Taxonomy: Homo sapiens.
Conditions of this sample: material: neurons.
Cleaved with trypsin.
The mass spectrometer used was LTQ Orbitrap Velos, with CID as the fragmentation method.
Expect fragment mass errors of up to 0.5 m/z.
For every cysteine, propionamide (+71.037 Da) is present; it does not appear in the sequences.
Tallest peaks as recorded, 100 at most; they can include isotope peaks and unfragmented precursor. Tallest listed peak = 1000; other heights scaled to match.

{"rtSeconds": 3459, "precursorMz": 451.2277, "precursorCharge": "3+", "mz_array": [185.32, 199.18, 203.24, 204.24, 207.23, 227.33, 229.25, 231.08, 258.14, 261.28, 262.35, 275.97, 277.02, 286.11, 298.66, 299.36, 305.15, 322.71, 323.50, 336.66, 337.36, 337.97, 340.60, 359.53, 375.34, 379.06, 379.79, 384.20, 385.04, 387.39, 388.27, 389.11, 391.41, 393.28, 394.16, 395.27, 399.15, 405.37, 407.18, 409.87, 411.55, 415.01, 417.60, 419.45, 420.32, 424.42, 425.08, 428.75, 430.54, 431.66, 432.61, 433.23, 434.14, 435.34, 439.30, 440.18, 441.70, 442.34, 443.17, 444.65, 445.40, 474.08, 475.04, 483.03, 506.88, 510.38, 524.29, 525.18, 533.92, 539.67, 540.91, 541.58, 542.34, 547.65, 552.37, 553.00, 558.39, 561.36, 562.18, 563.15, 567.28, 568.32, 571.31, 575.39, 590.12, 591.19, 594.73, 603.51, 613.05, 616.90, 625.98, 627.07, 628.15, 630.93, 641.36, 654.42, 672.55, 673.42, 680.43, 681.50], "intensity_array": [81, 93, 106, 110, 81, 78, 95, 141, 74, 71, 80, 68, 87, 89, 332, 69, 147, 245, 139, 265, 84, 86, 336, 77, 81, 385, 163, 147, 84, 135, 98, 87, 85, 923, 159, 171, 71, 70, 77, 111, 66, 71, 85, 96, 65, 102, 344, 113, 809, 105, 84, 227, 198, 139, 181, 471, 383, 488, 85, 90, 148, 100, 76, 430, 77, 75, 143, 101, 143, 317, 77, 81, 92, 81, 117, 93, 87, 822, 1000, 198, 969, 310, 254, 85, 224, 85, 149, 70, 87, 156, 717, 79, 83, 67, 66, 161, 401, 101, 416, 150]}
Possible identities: {"TERPGMLDFTGK": "99%"}
Molecular formula: C58H94N16O19S
Intensity explained: 32%
From protein: Acyl-CoA-binding protein (DBI, P07108)
Protein's organism: Homo sapiens
Precursor neutral mass: 1350.661 Da
Termini: one end was not made by the enzyme
Residues the ladder does not order: P4-M6, D8-F9
Ions assigned: {"204.24": "y2", "231.08": "b2", "305.15": "y3", "336.66": "b6++", "340.60": "y6++", "387.39": "b3", "393.28": "b7++", "524.29": "b9++ or b5-NH3", "561.36": "y10++", "567.28": "y5", "568.32": "y5 iso1", "603.51": "b11++", "625.98": "y11++", "672.55": "b6", "673.42": "b6 iso1", "680.43": "y6", "681.50": "y6 iso1"}